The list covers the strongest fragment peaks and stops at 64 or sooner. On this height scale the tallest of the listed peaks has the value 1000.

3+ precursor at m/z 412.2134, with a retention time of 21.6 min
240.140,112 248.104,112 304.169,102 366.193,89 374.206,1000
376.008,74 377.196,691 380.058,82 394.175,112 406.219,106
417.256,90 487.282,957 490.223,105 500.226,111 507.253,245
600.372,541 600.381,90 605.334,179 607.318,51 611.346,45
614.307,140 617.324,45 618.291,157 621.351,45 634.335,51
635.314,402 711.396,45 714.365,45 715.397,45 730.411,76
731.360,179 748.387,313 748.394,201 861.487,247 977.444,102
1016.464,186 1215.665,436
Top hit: [Acetyl]-M[Oxidation]SPLTC[Carbamidomethyl]IRAK (confidence 60%); MKIMNAEIER (confidence 5%)
More than one peptide fits the precursor and some of the fragments.
Observed mass: 1233.618 Da
Peak assignments (top candidate): y6 (748.39); y7 (861.49); y6-H2O (730.41); y6-NH3 (731.36); y6-NH3 2+ (366.19); b8-H2O 2+ (500.23); precursor-H2O 3+ (406.22)

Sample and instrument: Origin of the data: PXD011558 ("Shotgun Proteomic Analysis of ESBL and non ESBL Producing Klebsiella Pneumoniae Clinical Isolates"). Sampled organism(s): Klebsiella pneumoniae subsp. pneumoniae KP5-1. The proteins underwent trypsin digestion. Measured on TripleTOF 5600.